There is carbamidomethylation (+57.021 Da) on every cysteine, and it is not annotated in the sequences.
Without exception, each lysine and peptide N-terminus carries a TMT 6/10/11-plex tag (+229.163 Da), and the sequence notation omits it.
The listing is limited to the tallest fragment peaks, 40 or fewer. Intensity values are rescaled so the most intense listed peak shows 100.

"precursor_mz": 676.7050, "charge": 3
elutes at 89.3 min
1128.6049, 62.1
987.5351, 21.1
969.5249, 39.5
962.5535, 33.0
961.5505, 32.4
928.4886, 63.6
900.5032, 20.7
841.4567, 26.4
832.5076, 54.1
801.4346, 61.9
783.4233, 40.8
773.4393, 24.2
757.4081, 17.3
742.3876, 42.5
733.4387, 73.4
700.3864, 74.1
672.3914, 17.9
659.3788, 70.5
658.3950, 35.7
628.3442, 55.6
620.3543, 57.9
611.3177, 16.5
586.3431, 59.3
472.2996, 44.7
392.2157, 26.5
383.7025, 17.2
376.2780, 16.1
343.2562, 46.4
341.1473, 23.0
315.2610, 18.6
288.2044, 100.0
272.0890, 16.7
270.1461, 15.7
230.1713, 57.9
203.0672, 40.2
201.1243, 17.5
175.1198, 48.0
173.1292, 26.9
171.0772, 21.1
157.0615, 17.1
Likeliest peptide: IENNTVSISVNPQDLR (0.99)
PTMs: only the fixed ones | Elemental formula: C83[13C]4H147N24[15N]O30 | Precursor error: +4.0 ppm | Bonds covered: 13 of 15 | From protein: DUF4317 family protein (Dhaf_2494, B8FUA8) | Position in protein: 339-354 | Species: Desulfitobacterium hafniense | Observed mass: 2027.093 Da | Order not fixed by the main ion series: P12-D14
Labelled peaks: 288.2044: y(2) | 700.3864: b(4) | 928.4886: y(8) | 1128.6049: y(10) | 801.4346: b(5) | 586.3431: b(3) | 230.1713: cleaved tag | 628.3442: y(5) | 175.1198: y(1) | 343.2562: b(1) | 472.2996: b(2) | 742.3876: y(6) | 783.4233: b(5)-H2O | 969.5249: b(7)-H2O | 173.1292: int TV-CO | 841.4567: y(7) | 773.4393: a(5) | 341.1473: int PQD | 987.5351: b(7) | 900.5032: b(6) | 315.2610: a(1) | 672.3914: a(4) | 201.1243: int TV | 611.3177: y(5)-NH3

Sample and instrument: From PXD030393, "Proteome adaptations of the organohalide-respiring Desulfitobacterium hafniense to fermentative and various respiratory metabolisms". This sample is of Desulfitobacterium hafniense DCB-2 origin. Conditions of this sample: strain: DCB-2; material: cells; extract: OFF-Gel peptide fraction; fraction: 01. Proteins were digested with trypsin. Instrument used: Orbitrap Fusion Lumos. Fragmentation used: HCD.